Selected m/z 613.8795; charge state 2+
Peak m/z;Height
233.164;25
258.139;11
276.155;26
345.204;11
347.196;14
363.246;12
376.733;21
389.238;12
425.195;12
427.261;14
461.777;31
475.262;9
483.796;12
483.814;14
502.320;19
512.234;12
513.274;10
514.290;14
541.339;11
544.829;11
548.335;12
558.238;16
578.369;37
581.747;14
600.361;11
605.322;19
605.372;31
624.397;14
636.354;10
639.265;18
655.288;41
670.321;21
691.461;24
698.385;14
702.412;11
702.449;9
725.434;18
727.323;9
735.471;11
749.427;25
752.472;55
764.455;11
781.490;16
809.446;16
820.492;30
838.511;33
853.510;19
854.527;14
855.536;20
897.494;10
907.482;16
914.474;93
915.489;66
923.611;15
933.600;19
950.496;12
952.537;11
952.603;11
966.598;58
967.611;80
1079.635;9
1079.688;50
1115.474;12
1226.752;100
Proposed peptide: FLLTHLLLEK, probability 99%
Modified residues: none; Monoisotopic mass: 1225.7434 Da; Error: +0.8 ppm; Backbone bonds with an ion: 7 of 9; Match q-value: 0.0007; Neutral mass: 1225.744 Da; Specificity: one end was not made by the enzyme; Residues whose order the peaks leave open: H5-L6, E9-K10
Fragment ions: 233.164 a2; 276.155 y2; 376.733 y6^2; 389.238 y3; 427.261 y7^2; 483.796 y8^2; 502.320 y4; 605.372 precursor-17^2; 725.434 b6; 752.472 y6; 820.492 b7-18; 838.511 b7; 853.510 y7; 933.600 b8-18; 966.598 y8; 1079.688 y9; 1226.752 precursor

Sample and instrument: The biological material was derived from Homo sapiens. Protease for the digest: trypsin. MS instrument: timsTOF Pro. Where isotope peaks gave a fragment's charge, it was converted to its singly charged m/z.